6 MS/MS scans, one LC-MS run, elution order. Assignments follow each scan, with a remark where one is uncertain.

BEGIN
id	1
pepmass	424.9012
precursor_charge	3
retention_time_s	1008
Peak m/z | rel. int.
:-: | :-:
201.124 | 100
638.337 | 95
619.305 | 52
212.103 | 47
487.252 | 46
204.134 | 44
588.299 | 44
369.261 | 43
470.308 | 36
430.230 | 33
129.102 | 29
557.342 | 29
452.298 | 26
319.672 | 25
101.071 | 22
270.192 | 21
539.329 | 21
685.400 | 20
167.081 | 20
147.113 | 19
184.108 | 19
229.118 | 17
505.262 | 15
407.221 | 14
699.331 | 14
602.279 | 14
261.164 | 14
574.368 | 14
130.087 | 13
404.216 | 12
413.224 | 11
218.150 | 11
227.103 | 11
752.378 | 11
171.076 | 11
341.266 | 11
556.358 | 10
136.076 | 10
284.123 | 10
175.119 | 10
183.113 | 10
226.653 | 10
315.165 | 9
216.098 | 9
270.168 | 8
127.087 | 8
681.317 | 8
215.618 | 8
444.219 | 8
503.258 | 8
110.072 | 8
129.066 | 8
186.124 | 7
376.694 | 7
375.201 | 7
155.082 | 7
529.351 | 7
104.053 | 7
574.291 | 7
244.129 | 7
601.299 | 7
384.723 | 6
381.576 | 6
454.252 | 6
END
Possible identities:
1. RLVTSQTGPEGK, very strong
Mods: none; Explained intensity: 57%; Bond coverage: 9 of 11
Labelled peaks: 147.113 = y1; 204.134 = y2; 430.230 = y4; 215.618 = y4(2+); 487.252 = y5; 244.129 = y5(2+); 588.299 = y6; 270.192 = b2; 369.261 = b3; 470.308 = b4; 557.342 = b5; 685.400 = b6; 129.102 = y1-H2O; 130.087 = y1-NH3; 186.124 = y2-H2O; 315.165 = y3-H2O; 699.331 = y7-NH3; 127.087 = b2-NH3(2+); 452.298 = b4-H2O; 226.653 = b4-H2O(2+); 539.329 = b5-H2O; 270.168 = b5-H2O(2+); 384.723 = b7-H2O(2+); 341.266 = a3; 155.082 = int(GP); 183.113 = int(VT-H2O); 201.124 = int(VT); 216.098 = int(SQ); 227.103 = int(PE); 284.123 = int(GPE); 101.071 = immonium Q

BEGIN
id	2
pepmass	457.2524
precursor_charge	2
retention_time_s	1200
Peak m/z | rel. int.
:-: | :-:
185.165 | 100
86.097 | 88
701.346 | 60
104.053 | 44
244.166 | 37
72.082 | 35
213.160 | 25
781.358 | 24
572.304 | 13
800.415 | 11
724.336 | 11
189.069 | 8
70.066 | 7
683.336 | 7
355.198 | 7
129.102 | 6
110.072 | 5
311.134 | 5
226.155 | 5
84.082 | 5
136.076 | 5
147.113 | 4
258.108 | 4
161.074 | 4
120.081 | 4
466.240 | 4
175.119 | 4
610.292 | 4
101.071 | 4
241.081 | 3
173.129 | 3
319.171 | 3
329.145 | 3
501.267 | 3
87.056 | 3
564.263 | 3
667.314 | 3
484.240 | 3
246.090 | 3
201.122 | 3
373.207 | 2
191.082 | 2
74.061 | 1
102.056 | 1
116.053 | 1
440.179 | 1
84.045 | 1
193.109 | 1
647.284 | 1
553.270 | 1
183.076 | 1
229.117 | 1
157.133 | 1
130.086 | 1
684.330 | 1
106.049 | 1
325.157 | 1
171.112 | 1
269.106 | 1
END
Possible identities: unassigned

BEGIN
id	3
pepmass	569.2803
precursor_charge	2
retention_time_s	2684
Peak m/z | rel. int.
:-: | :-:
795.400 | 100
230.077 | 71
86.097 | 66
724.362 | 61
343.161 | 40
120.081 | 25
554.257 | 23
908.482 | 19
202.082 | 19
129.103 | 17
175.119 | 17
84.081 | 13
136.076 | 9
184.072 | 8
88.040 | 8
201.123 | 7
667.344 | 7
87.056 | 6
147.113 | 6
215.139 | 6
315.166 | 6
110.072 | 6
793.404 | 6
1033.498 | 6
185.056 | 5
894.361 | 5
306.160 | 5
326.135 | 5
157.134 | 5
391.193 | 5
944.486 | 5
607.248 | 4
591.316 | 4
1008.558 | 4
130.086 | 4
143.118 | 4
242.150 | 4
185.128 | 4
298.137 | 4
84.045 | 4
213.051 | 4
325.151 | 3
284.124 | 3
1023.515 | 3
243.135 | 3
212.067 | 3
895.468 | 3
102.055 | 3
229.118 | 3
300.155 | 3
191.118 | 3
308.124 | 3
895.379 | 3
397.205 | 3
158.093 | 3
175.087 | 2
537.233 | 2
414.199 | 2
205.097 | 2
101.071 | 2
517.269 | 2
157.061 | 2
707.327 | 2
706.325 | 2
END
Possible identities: no peptide assigned

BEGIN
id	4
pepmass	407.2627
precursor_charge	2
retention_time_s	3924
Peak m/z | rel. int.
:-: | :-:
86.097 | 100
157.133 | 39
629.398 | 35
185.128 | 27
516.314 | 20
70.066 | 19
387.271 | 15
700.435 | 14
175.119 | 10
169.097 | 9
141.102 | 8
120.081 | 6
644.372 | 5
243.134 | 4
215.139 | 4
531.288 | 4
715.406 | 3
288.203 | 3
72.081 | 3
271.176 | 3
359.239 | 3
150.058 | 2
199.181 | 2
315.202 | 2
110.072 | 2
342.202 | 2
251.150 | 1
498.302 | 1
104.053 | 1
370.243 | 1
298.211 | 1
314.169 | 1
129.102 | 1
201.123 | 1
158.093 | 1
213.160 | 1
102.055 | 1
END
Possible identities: no peptide assigned

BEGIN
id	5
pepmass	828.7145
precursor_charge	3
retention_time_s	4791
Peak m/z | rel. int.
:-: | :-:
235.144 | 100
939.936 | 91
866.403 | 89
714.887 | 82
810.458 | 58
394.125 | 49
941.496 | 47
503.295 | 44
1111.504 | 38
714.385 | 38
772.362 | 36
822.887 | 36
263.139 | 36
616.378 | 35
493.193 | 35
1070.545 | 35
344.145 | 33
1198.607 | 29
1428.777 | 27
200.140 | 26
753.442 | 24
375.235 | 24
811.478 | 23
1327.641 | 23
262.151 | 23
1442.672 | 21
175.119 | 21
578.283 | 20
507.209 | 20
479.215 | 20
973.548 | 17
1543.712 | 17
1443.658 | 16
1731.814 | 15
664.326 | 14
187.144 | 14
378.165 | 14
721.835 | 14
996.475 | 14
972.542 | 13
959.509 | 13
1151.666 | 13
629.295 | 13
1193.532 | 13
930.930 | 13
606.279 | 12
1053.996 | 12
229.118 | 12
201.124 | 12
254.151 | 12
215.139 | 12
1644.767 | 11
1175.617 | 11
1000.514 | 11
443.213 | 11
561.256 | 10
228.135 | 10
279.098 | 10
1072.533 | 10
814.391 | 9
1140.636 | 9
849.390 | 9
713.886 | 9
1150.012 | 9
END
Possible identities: none found

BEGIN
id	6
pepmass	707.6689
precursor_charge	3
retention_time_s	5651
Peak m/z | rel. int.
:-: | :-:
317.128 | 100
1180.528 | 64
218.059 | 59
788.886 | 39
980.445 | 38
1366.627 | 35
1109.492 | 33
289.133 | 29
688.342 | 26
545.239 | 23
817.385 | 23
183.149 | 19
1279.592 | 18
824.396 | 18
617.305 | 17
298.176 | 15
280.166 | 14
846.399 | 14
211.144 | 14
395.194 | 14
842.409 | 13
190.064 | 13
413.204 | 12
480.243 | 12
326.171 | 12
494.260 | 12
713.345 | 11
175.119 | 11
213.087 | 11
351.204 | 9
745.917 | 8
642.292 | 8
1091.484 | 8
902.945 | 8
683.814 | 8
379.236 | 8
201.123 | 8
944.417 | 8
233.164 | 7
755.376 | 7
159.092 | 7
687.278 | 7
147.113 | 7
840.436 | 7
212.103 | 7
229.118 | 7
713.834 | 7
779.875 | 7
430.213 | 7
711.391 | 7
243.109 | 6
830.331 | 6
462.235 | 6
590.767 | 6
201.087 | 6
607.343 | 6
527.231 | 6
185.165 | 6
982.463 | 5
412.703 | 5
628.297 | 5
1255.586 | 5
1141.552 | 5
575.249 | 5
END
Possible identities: no reliable match

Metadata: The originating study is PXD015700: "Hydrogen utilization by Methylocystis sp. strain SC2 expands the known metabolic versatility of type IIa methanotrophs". Sampled organism(s): Methylocystis hydrogenophila. The study tests whether the type IIa methanotroph Methylocystis sp. strain SC2 can use hydrogen together with methane to raise biomass and protein yield. Cultures were grown at different CH4/O2 ratios with or without added H2, and their proteomes were compared by label-free proteomics. Experimental condition: strain: SC2; material: cells. The digest was prepared with trypsin. Note that the instrument was Q Exactive.